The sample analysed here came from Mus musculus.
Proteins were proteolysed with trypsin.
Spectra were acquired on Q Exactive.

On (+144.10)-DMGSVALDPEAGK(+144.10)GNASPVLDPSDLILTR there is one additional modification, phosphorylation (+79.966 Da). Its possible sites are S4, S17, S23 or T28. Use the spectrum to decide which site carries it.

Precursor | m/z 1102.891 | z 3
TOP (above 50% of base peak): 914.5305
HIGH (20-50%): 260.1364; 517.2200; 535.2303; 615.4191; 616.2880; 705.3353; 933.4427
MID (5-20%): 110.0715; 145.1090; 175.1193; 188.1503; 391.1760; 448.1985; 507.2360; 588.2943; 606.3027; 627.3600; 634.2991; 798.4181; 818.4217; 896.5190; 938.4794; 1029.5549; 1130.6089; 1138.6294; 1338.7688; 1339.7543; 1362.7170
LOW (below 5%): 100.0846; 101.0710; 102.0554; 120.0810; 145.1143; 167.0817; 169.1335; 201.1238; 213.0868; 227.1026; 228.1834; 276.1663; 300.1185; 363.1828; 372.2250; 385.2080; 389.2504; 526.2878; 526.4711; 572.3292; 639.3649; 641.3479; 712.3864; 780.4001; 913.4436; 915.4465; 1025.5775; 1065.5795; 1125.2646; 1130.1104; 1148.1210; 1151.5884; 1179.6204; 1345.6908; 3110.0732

S17 is the modified position, so the peptide reads (+144.10)-DMGSVALDPEAGK(+144.10)GNAS(+79.97)PVLDPSDLILTR. The signal assigned to y8 at 914.5305, y9 at 1029.5549 and y12 at 1338.7688 is compatible with S17 and not with S23. Fits S17, not T28: y5 at 615.4191, y8 at 914.5305 and y12 at 1338.7688. Looking at b4 at 535.2303, b6 at 705.3353 and b8 at 933.4427, the match is with S17, not with S4.

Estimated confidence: 99%
Identified fragments: immonium E (102.06); whole tag (145.11); y1 (175.12); int DP (213.09); int PE (227.10); b1 (260.14); y2 (276.17); int DPS (300.12); a2 (363.18); y3-NH3 (372.23); y3 (389.25); b2 (391.18); b3 (448.20); a4 (507.24); b4-H2O (517.22); int PSDLI (526.29); b4 (535.23); a5 (606.30); y5 (615.42); b5-H2O (616.29); int PEAGK(+144.10) (627.36); b5 (634.30); b6 (705.34); b13^2+ (780.40); b7 (818.42); y8-H2O (896.52); y8 (914.53); b8 (933.44); y19-H3PO4^2+ (1025.58); y9 (1029.55); y21-H3PO4^2+ (1138.63); y12 (1338.77)